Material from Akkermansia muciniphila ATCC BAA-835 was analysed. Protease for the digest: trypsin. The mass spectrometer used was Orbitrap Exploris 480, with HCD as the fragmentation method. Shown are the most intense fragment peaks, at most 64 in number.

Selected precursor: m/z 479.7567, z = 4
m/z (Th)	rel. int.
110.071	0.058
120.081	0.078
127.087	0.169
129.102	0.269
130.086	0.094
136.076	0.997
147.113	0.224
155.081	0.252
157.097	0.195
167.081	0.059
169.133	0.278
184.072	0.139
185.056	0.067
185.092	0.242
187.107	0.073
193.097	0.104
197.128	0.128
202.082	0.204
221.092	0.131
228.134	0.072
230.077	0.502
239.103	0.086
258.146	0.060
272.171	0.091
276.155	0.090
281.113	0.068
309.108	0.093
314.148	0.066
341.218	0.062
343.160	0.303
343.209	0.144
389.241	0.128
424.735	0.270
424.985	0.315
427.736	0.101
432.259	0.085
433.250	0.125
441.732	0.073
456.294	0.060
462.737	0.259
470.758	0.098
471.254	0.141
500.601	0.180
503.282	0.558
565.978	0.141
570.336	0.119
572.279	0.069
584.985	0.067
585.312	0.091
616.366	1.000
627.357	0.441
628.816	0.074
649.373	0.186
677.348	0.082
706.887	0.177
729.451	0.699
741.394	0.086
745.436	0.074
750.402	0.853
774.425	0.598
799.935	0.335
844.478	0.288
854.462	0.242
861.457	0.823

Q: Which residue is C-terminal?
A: Residue: lysine (K).

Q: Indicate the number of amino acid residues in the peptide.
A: Length: 18 residues.

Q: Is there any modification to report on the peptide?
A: No reportable modification.

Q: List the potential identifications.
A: YGPVSDGRLPEGAGKWVK
Confidence in the match: very strong

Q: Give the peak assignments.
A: 129.102 -> y1-H2O, 130.086 -> y1-NH3, 136.076 -> imm Y, 147.113 -> y1, 193.097 -> a2, 221.092 -> b2, 272.171 -> y4-NH3²⁺, 424.735 -> y16⁴⁺, 424.985 -> y16⁴⁺ iso1, 432.259 -> y3, 433.250 -> y12³⁺, 500.601 -> y14³⁺, 565.978 -> y16³⁺, 584.985 -> y17³⁺, 649.373 -> y12²⁺, 706.887 -> y13²⁺, 741.394 -> y14-H2O²⁺, 745.436 -> y7, 750.402 -> y14²⁺, 799.935 -> y15²⁺